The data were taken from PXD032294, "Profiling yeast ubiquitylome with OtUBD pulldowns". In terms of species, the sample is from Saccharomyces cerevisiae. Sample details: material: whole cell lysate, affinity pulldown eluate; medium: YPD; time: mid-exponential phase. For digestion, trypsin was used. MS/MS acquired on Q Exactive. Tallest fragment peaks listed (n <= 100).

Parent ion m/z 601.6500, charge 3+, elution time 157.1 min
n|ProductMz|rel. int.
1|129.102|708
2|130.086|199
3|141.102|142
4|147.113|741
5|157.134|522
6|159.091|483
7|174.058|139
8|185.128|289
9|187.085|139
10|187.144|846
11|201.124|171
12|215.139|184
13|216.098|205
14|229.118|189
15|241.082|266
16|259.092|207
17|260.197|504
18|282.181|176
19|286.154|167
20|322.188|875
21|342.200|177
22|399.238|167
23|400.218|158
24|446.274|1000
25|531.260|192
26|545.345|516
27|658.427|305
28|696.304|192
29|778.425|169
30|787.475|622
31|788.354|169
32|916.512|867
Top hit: LASQMQEVEEIVWLK [0.99]
Chemical formula: C81H131N19O25S; Monoisotopic mass: 1801.9284 Da; Explained intensity: 76%; Bonds covered: 11 of 14; From protein: Ribosome assembly protein SQT1 (SQT1, P35184); Protein's organism: Saccharomyces cerevisiae; Neutral mass: 1801.928 Da
Peak identities: 129.102 [y1-H2O], 130.086 [y1-NH3], 147.113 [y1], 157.134 [a2], 159.091 [immonium W], 185.128 [b2], 201.124 [int(EV-CO)], 216.098 [int(SQ)], 229.118 [int(EV)], 241.082 [int(EE-H2O)], 259.092 [int(EE)], 260.197 [y2], 286.154 [int(VW)], 342.200 [int(EIV)], 399.238 [int(IVW)], 400.218 [b4], 446.274 [y3], 531.260 [b5], 545.345 [y4], 658.427 [y5], 787.475 [y6], 788.354 [b7], 916.512 [y7]